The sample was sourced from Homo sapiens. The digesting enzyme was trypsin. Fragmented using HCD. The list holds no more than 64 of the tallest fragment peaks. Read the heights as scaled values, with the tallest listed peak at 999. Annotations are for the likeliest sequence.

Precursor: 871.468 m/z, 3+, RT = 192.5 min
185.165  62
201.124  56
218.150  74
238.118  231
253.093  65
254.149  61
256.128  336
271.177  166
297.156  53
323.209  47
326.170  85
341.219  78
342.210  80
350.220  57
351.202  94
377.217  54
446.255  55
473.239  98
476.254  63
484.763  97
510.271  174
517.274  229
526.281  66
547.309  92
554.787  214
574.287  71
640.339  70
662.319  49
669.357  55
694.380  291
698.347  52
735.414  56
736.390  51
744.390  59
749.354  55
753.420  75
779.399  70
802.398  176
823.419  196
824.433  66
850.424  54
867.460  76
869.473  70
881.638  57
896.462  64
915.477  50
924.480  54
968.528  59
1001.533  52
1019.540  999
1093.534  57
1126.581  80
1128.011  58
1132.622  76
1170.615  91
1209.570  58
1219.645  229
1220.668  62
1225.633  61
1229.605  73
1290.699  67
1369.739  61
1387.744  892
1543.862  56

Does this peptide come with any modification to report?
Yes, namely carbamylation on the N-terminus.

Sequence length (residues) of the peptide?
26 residues.

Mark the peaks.
201.124 = y2-NH3; 218.150 = y2; 238.118 = internal PAS-H2O; 254.149 = b2-NH3; 256.128 = internal PAS; 271.177 = b2; 326.170 = internal PVE; 342.210 = b3; 377.217 = b8(2+); 446.255 = y4; 473.239 = internal PVEF; 476.254 = b10-NH3(2+); 484.763 = b10(2+); 510.271 = y9(2+); 526.281 = b11-H2O(2+); 547.309 = y5; 554.787 = b12-H2O(2+); 574.287 = internal PVEFT; 640.339 = b7; 694.380 = y6; 735.414 = b8-H2O; 736.390 = b8-NH3; 753.420 = b8; 823.419 = y7; 867.460 = b9; 968.528 = b10; 1001.533 = y9-H2O; 1019.540 = y9; 1126.581 = b12; 1132.622 = y10; 1219.645 = y11; 1225.633 = b13; 1290.699 = y12; 1369.739 = y13-H2O; 1387.744 = y13; 1543.862 = y15

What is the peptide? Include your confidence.
[Carbamyl]-VKASGPGLNTTGVPASLPVEFTIDAK - firm

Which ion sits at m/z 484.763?
The peak at m/z 484.763 is assigned to b10(2+), which represents the first 10 residues (VKASGPGLNT), charge 2+.